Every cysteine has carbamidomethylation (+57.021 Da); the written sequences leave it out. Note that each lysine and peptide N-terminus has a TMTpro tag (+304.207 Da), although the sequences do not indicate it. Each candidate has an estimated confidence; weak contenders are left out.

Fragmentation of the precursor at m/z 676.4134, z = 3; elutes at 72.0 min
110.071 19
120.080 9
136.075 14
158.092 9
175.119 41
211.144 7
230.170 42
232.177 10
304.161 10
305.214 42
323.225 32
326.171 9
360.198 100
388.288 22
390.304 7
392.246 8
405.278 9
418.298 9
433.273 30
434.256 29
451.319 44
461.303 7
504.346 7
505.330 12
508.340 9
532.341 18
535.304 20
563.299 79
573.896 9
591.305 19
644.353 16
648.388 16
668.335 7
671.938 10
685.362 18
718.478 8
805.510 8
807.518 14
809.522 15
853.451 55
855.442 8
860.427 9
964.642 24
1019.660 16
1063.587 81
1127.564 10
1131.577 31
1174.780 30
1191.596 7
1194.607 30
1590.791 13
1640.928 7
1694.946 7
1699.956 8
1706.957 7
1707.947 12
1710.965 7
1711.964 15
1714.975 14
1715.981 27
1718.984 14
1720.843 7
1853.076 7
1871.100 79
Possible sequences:
1. QVKPLPAPLDGQR - 99%
PTMs: only the fixed ones
Mass error: -0.0 ppm
Matched intensity: 37%
Bond coverage: 7 of 12
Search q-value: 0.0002
Explained peaks: 175.119 is y1 +R, 360.198 is y3 +GQ, 685.362 is y6 +PLD, 853.451 is y8 +PA, 1063.587 is y10 +PL, 433.273 is b1 +Q, 532.341 is b2 +V, 964.642 is b3 +K, 1174.780 is b5 +PL, 671.938 is b7^2 +PA, 158.092 is y1-NH3, 668.335 is y6-NH3, 405.278 is a1, 504.346 is a2, 326.171 is int(PLD), 305.214 is cleaved tag

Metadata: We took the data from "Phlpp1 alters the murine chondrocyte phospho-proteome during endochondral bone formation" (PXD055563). Sample: Mus musculus. For digestion, trypsin was used. MS used: Orbitrap Fusion Lumos.